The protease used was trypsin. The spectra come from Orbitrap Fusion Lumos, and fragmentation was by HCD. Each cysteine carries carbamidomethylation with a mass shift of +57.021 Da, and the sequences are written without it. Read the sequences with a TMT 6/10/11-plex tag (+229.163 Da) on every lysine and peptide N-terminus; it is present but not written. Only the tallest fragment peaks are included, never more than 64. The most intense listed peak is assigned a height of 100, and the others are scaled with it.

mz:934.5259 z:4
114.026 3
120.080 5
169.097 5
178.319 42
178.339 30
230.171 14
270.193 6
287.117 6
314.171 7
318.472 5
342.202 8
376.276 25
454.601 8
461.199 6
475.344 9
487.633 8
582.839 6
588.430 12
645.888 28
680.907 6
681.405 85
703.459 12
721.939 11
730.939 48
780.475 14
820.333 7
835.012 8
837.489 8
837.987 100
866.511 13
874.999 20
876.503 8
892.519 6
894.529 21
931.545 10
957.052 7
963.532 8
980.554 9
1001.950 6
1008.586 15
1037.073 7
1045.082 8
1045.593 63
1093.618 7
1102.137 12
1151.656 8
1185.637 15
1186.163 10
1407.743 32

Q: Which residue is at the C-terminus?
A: K, lysine.

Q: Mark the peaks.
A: {"y(1) +K": 376.276, "y(2) +V": 475.344, "y(3) +L": 588.430, "y(4) +D": 703.459, "y(5) +Y": 866.511, "y(6) +N": 980.554, "y(10)": 1407.743, "b(8)^2": 645.888, "b(9)^2 +A": 681.405, "b(10)^2 +V": 730.939, "b(11)^2 +V": 780.475, "b(12)^2 +D": 837.987, "b(13)^2 +L": 894.529, "b(15)^2 +ID": 1008.586, "y(6)-NH3": 963.532, "b(10)-H2O^2": 721.939, "internal VVD": 314.171, "internal DLI": 342.202, "cleaved tag": 230.171}

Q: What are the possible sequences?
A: DKTISSSLAVVDLIDAIQPGCINYDLVK - 99%

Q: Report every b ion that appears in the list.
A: b8, b9, b10, b11, b12, b13 and b15.

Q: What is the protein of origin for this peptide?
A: Plastin-3 (PLS3, P13797), residues 546 to 573.

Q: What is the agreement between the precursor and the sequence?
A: Theoretical m/z 934.5269; mass error -1.1 ppm.

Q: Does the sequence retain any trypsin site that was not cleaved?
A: 1, namely after K2.